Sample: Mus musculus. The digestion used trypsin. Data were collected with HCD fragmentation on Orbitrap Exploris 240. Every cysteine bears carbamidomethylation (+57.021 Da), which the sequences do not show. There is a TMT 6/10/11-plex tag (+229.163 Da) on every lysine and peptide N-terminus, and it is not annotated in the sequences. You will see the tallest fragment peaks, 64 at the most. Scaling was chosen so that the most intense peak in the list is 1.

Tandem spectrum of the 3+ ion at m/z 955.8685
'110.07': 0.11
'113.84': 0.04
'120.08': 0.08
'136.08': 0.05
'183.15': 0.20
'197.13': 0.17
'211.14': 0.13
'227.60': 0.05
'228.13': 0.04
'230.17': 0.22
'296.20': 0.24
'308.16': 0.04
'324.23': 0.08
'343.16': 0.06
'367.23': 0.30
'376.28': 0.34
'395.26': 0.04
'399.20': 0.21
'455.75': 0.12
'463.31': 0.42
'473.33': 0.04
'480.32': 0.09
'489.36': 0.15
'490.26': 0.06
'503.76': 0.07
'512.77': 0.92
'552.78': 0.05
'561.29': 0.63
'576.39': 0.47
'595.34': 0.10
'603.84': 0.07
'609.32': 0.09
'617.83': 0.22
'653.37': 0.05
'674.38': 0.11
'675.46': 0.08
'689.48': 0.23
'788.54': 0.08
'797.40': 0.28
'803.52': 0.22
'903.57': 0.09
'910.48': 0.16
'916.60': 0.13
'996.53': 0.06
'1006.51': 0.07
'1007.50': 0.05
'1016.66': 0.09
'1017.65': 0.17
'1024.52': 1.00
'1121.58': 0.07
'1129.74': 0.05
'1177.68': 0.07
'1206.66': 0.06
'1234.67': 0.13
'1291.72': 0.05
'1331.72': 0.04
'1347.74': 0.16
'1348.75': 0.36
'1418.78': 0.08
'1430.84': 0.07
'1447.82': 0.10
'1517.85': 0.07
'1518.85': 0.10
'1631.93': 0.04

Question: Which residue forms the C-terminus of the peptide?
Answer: That is lysine (K).

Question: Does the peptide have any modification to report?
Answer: No, none to report.

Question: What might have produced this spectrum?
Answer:
#1 HLDSDLNPLLAVGNCTLNLLSK (99%)

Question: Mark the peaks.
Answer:
376.28: y1
463.31: y2
576.39: y3
689.48: y4
803.52: y5
916.60: y6
1017.65: y7
1177.68: y8
1291.72: y9
1348.75: y10
1447.82: y11
1518.85: y12
1631.93: y13
367.23: b1
480.32: b2
595.34: b3
797.40: b5
399.20: b5(2+)
910.48: b6
455.75: b6(2+)
1024.52: b7
512.77: b7(2+)
1121.58: b8
561.29: b8(2+)
1234.67: b9
617.83: b9(2+)
1347.74: b10
674.38: b10(2+)
1418.78: b11
1517.85: b12
1331.72: y10-NH3
1006.51: b7-H2O
1007.50: b7-NH3
503.76: b7-H2O(2+)
552.78: b8-NH3(2+)
609.32: b9-NH3(2+)
996.53: a7
1206.66: a9
183.15: PL-CO internal
211.14: PL internal
228.13: LN internal
324.23: PLL internal
343.16: DLN internal
395.26: PLLA internal
110.07: immonium H
230.17: tag ion

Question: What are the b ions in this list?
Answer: b1, b2, b3, b5, b6, b7, b8, b9, b10, b11 and b12.

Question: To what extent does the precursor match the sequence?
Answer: The calculated value is m/z 955.8685, and the resulting error is 0.0 ppm.

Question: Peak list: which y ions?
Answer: y1, y2, y3, y4, y5, y6, y7, y8, y9, y10, y11, y12 and y13.